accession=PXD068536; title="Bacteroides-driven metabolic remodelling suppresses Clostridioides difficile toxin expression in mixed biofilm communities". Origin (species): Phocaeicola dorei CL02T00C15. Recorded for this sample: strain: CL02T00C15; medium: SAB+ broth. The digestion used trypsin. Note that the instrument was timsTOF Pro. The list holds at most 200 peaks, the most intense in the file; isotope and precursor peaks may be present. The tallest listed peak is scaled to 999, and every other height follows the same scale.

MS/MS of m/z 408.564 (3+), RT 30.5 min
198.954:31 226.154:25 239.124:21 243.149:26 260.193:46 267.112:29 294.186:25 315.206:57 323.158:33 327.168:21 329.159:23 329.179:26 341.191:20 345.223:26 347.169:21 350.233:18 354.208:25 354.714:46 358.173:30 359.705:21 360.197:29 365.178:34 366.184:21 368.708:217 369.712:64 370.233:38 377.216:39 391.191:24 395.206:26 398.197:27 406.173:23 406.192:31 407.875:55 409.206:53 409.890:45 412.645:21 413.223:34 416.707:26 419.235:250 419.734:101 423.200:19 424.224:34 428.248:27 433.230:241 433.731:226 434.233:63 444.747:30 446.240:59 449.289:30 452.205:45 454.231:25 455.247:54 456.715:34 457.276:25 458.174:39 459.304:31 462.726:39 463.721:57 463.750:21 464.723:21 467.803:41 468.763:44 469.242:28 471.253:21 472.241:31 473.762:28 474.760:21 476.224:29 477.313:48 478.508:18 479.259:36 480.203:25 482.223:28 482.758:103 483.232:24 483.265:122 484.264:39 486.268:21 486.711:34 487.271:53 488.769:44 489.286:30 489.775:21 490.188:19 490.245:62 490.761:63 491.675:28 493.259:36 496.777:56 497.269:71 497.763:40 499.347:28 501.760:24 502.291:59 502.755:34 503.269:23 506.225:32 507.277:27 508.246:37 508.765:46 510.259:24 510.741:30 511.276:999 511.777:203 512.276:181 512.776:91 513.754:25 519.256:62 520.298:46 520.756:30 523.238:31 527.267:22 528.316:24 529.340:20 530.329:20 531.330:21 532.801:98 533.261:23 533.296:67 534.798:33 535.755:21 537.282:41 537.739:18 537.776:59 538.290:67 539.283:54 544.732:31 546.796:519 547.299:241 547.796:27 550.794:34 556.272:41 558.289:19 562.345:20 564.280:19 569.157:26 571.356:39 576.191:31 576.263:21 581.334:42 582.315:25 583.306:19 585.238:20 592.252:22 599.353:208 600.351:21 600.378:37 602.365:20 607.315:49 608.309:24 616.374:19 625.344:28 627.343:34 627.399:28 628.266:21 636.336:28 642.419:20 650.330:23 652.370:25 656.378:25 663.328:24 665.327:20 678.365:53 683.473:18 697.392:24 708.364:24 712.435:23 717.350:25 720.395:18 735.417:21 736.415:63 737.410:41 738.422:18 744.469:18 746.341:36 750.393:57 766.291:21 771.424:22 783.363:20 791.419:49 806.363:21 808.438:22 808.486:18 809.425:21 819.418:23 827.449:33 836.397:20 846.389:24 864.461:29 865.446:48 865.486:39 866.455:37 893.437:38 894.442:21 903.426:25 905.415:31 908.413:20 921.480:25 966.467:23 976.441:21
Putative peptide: KTNAALHEVGAL, 99%
Mods: none
Theoretical neutral mass: 1222.6670 Da
Explained intensity: 44%
Bonds covered: 8 of 11
Protein match: Malate dehydrogenase (mdh, A0A412Z0P5)
Measured neutral mass: 1222.670 Da
Stretches of unproven order: K1-T2, N3-A5
Identified fragments: 511.276 b10++, 546.796 b11++, 547.299 b11++ isotope, 433.230 b8++, 433.731 b8++ isotope, 368.708 b7++, 599.353 b6, 511.777 b10++ isotope, 512.276 b10++ 2nd isotope, 482.758 b9++, 512.776 b10++ 3rd isotope, 538.290 b11-NH3++, 736.415 b7, 434.233 b8++ 2nd isotope, 539.283 y11-H2O++, 607.315 y6-H2O, 865.446 b8, 488.769 y10-H2O++, 581.334 b6-H2O, 497.763 y10++, 571.356 a6, 866.455 b8 isotope, 479.259 LHEV internal, 502.755 b10-NH3++, 424.224 b8-H2O++, 358.173 TNAA internal, 360.197 b7-NH3++, 473.762 b9-H2O++, 469.242 b5-NH3, 398.197 b4-NH3, 547.796 b11++ 2nd isotope, 582.315 b6-NH3, 359.705 b7-H2O++, 486.268 b5, 600.351 b6 isotope, 327.168 b3-NH3, 423.200 HEVG internal, 738.422 y7, 720.395 y7-H2O